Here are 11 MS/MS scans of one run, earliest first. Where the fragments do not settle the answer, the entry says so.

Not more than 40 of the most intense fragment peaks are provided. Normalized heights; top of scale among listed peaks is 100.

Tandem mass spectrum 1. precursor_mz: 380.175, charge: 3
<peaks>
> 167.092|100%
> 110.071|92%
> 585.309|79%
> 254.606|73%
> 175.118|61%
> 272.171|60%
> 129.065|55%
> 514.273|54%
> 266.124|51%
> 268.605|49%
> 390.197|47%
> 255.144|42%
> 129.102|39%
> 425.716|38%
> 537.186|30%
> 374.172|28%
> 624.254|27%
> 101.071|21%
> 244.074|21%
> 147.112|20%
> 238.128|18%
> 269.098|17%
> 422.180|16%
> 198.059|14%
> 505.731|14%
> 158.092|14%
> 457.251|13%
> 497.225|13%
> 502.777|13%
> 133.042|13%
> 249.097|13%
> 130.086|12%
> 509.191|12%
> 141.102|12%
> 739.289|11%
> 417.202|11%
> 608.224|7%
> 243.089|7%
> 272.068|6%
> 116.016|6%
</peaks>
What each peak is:
m/z 175.118: y1
m/z 272.171: y2
m/z 457.251: y4
m/z 514.273: y5
m/z 585.309: y6
m/z 390.197: y7 2+
m/z 425.716: y8 2+
m/z 505.731: y9 2+
m/z 739.289: b7
m/z 158.092: y1-NH3
m/z 255.144: y2-NH3
m/z 417.202: y8-NH3 2+
m/z 272.068: b2-NH3
m/z 537.186: b4-NH3
m/z 268.605: b4-H2O 2+
m/z 269.098: b4-NH3 2+
m/z 608.224: b5-NH3
m/z 101.071: a1
m/z 374.172: precursor-H2O 3+
m/z 129.065: internal AG
m/z 238.128: internal AH(+57.02)-CO
m/z 266.124: internal AH(+57.02)
m/z 110.071: immonium H
m/z 133.042: immonium C(cam)
Candidate: QC(+57.02)AH(+57.02)AGGQPR (0.75)

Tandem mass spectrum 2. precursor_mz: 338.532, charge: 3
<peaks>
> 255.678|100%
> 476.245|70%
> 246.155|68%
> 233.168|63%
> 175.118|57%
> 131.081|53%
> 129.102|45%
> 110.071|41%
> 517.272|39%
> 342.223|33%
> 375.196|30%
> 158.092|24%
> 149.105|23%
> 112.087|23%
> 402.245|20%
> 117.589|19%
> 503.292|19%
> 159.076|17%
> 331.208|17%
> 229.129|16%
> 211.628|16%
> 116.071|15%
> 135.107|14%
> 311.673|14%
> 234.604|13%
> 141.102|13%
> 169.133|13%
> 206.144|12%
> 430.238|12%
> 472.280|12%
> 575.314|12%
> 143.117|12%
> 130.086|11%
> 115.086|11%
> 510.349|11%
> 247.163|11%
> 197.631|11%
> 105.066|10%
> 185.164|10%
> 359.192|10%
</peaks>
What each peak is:
m/z 175.118: y1
m/z 246.155: y2
m/z 375.196: y3
m/z 476.245: y4
m/z 575.314: y5
m/z 342.223: b2
m/z 158.092: y1-NH3
m/z 229.129: y2-NH3
m/z 211.628: b3-NH3 2+
m/z 112.087: immonium R-NH3
Candidate: RK(+57.02)PVTEAR (0.40) or (+57.02)-RKPVTEAR (0.35)
Same sequence; the site is what is uncertain.

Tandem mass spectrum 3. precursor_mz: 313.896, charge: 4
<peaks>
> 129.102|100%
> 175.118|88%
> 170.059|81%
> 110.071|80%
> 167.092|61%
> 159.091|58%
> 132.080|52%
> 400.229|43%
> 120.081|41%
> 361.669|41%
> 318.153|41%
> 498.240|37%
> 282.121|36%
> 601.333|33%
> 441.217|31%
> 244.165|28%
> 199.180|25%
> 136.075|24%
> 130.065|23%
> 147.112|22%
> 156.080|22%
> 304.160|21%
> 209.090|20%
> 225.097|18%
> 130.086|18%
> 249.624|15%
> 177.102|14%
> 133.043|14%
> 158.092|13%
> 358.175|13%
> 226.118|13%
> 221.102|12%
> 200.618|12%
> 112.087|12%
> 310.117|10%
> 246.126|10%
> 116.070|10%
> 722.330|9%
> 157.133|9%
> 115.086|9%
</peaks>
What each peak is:
m/z 175.118: y1
m/z 304.160: y2
m/z 498.240: y3
m/z 249.624: y3 2+
m/z 318.153: y4 2+
m/z 722.330: y5
m/z 361.669: y5 2+
m/z 158.092: y1-NH3
m/z 110.071: immonium H
m/z 112.087: immonium R-NH3
m/z 133.043: immonium C(cam)
m/z 159.091: immonium W
Candidate: WC(+57.02)ALSHH(+57.02)ER (0.70) or WC(+57.02)ALSH(+57.02)HER (0.05)
Same sequence; the site is what is uncertain.

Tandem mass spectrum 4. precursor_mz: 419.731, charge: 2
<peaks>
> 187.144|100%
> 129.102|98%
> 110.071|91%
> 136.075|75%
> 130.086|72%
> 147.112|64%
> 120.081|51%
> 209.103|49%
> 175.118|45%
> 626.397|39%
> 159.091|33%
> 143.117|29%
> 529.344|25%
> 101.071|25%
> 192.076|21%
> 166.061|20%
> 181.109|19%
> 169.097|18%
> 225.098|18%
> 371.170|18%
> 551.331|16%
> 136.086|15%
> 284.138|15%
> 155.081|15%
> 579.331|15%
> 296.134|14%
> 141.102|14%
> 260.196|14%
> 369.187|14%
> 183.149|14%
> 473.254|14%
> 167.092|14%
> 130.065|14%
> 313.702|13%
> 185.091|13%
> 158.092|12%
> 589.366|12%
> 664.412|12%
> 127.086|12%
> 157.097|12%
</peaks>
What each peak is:
m/z 147.112: y1
m/z 260.196: y2
m/z 209.103: b2
m/z 296.134: b3
m/z 129.102: y1-H2O
m/z 130.086: y1-NH3
m/z 181.109: a2
m/z 371.170: internal SPW
m/z 110.071: immonium H
m/z 159.091: immonium W
Candidate: AHSPWLK (0.90)

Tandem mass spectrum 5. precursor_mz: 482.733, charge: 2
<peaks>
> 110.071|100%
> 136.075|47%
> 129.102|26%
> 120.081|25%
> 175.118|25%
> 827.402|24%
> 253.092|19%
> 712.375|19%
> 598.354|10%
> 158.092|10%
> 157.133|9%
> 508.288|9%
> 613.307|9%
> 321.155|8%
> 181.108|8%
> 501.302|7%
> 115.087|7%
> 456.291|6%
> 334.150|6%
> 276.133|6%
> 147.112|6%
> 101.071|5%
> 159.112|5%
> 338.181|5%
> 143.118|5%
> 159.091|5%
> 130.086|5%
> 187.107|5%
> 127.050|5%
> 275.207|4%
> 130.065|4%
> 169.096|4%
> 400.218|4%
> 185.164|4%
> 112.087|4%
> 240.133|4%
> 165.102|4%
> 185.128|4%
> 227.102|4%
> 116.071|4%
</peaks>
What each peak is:
m/z 175.118: y1
m/z 338.181: y2
m/z 613.307: y4
m/z 712.375: y5
m/z 827.402: y6
m/z 253.092: b2
m/z 158.092: y1-NH3
m/z 321.155: y2-NH3
m/z 334.150: b3-H2O
m/z 276.133: internal FQ
m/z 101.071: immonium Q
m/z 110.071: immonium H
m/z 112.087: immonium R-NH3
m/z 120.081: immonium F
m/z 136.075: immonium Y
Candidate: HDVFQYR (0.99)

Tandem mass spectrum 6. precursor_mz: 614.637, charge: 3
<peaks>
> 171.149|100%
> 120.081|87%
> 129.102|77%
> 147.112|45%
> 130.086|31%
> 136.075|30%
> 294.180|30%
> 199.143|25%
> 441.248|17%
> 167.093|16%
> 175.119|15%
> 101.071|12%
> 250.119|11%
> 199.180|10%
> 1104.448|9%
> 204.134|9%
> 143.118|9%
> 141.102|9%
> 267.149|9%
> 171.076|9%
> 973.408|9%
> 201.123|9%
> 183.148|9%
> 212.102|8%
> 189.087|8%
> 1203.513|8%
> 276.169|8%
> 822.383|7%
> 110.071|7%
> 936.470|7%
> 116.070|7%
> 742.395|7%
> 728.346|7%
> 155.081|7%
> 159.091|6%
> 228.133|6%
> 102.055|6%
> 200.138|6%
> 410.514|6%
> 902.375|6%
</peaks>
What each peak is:
m/z 147.112: y1
m/z 294.180: y2
m/z 441.248: y3
m/z 742.395: y6
m/z 936.470: y7
m/z 728.346: y11 2+
m/z 822.383: y13 2+
m/z 199.143: b2
m/z 129.102: y1-H2O
m/z 130.086: y1-NH3
m/z 276.169: y2-H2O
m/z 171.149: a2
m/z 171.076: internal ST-H2O
m/z 189.087: internal ST
m/z 101.071: immonium Q
m/z 110.071: immonium H
m/z 120.081: immonium F
m/z 136.075: immonium Y
Candidate: VVSTNYNQH(+57.02)AMVFFK (0.75)

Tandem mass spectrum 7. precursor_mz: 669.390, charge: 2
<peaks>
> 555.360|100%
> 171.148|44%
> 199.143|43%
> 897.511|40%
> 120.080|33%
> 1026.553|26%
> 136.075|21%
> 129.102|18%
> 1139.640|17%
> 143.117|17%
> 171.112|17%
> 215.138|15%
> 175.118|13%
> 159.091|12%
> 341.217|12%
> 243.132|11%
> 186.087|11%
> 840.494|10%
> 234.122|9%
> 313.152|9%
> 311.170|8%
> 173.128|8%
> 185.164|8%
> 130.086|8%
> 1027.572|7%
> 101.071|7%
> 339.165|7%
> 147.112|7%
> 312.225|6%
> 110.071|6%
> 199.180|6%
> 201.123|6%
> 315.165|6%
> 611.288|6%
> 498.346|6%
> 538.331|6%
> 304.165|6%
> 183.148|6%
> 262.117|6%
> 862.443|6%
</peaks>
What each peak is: no ion series assigned
Candidate: unknown

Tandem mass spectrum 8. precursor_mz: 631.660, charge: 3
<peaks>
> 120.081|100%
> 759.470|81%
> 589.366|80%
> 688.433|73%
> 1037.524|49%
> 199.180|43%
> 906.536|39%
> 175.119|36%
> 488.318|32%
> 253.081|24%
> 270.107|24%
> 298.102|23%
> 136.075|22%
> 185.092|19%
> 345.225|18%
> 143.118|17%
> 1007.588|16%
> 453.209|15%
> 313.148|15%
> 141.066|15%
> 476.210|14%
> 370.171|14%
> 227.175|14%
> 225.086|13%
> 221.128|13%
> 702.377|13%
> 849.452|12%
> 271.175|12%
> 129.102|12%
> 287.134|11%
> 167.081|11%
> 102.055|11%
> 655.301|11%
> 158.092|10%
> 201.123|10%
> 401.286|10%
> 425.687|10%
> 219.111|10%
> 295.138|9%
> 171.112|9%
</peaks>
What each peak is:
m/z 175.119: y1
m/z 401.286: y3
m/z 488.318: y4
m/z 589.366: y5
m/z 688.433: y6
m/z 759.470: y7
m/z 906.536: y8
m/z 1007.588: y9
m/z 158.092: y1-NH3
m/z 271.175: y2-NH3
m/z 298.102: b2-NH3
m/z 287.134: a2
m/z 143.118: internal AV-CO
m/z 167.081: internal PS-H2O
m/z 171.112: internal AV
m/z 185.092: internal PS
m/z 199.180: internal IL-CO
m/z 201.123: internal VT
m/z 219.111: internal FA
m/z 227.175: internal IL
m/z 295.138: internal PSQ-H2O
m/z 313.148: internal PSQ
m/z 370.171: internal PSQG
m/z 120.081: immonium F
Candidate: QE(+57.02)PSQGTTTFAVTSILR (0.45) or (+57.02)-QEPSQGTTTFAVTSILR (0.25)
Same sequence; the site is what is uncertain.

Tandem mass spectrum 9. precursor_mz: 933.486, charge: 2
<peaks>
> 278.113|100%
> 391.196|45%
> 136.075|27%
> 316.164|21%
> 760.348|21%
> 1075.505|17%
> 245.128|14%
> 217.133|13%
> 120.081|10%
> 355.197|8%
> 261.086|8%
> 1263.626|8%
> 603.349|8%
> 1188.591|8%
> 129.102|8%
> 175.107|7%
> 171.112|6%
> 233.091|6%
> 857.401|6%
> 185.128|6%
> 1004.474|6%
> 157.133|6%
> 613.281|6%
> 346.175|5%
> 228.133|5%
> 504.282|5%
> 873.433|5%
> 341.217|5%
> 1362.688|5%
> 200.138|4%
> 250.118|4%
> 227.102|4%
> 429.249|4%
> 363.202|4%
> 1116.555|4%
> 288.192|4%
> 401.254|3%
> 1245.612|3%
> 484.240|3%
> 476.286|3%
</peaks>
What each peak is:
m/z 175.107: y2
m/z 288.192: y3
m/z 603.349: y6
m/z 1362.688: y12
m/z 278.113: b2
m/z 391.196: b3
m/z 504.282: b4
m/z 1116.555: b9
m/z 1263.626: b10
m/z 341.217: y4-H2O
m/z 261.086: b2-NH3
m/z 1245.612: b10-H2O
m/z 250.118: a2
m/z 363.202: a3
m/z 476.286: a4
m/z 157.133: internal AL-CO
m/z 171.112: internal LG
m/z 185.128: internal AL
m/z 200.138: internal NI-CO
m/z 217.133: internal FP-CO
m/z 227.102: internal PE
m/z 228.133: internal NI
m/z 245.128: internal FP
m/z 316.164: internal PFA
m/z 355.197: internal PEK
m/z 429.249: internal PFAL
m/z 484.240: internal PEKE
m/z 613.281: internal PEKEE
m/z 760.348: internal PEKEEF
m/z 120.081: immonium F
m/z 136.075: immonium Y
Candidate: YNILPEKEEFPFALGV (0.90)

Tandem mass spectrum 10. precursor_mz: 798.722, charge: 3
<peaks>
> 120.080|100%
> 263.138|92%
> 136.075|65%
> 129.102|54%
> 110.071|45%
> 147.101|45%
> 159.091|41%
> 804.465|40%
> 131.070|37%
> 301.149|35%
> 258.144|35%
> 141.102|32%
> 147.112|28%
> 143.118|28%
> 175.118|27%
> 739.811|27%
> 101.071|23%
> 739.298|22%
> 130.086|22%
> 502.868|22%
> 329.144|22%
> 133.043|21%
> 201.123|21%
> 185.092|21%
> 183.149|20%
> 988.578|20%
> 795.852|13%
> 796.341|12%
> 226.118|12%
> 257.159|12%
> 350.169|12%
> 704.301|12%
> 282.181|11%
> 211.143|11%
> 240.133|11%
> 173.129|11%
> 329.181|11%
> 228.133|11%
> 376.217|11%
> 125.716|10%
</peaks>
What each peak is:
m/z 147.112: y1
m/z 376.217: y3
m/z 804.465: y7
m/z 988.578: y9
m/z 301.149: b3
m/z 795.852: b14 2+
m/z 129.102: y1-H2O
m/z 130.086: y1-NH3
m/z 257.159: y2-H2O
m/z 258.144: y2-NH3
m/z 282.181: internal ALP
m/z 101.071: immonium Q
m/z 110.071: immonium H
m/z 120.080: immonium F
m/z 133.043: immonium C(cam)
Candidate: KGDTFSC(+57.02)MVGH(+57.02)EALPLAFTQK (0.25) or KGDTFSC(+57.02)MVGHE(+57.02)ALPLAFTQK (0.10)
Same sequence; the site is what is uncertain.

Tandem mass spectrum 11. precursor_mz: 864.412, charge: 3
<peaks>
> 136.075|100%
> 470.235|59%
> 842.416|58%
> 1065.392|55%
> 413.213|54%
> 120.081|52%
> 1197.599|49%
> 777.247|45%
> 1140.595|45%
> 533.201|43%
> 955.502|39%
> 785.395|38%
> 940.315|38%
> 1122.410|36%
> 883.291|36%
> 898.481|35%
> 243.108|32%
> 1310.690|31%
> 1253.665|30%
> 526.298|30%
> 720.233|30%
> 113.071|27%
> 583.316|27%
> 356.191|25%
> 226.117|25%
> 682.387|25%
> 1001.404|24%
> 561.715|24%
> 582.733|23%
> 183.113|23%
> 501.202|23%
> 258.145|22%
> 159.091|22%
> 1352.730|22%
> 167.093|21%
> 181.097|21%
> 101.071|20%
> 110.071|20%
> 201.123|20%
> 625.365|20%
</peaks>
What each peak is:
m/z 413.213: y3
m/z 526.298: y4
m/z 625.365: y5
m/z 785.395: y6
m/z 898.481: y7
m/z 1253.665: y10
m/z 1352.730: y11
m/z 777.247: b6
m/z 940.315: b7
m/z 258.145: y2-H2O
m/z 1122.410: b9-H2O
m/z 356.191: internal LNQ
m/z 101.071: immonium Q
m/z 110.071: immonium H
m/z 136.075: immonium Y
Candidate: (+57.02)-M(+15.99)PC(+57.02)AEDYLSVVLNQLC(+57.02)VLHEK (0.35) or M(+15.99)PC(+57.02)AE(+57.02)DYLSVVLNQLC(+57.02)VLHEK (0.20) or M(+15.99)PC(+57.02)AED(+57.02)YLSVVLNQLC(+57.02)VLHEK (0.10) or M(+15.99)PC(+57.02)AEDYLSVVLNQLC(+57.02)VLH(+57.02)EK (0.05)
Same sequence; the site is what is uncertain.

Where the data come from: The study covers Mycobacterium tuberculosis and Homo sapiens. Conditions of this sample: extract: FASP tryptic digest. Protein digestion was performed with trypsin. MS/MS on Q Exactive, fragmentation by HCD.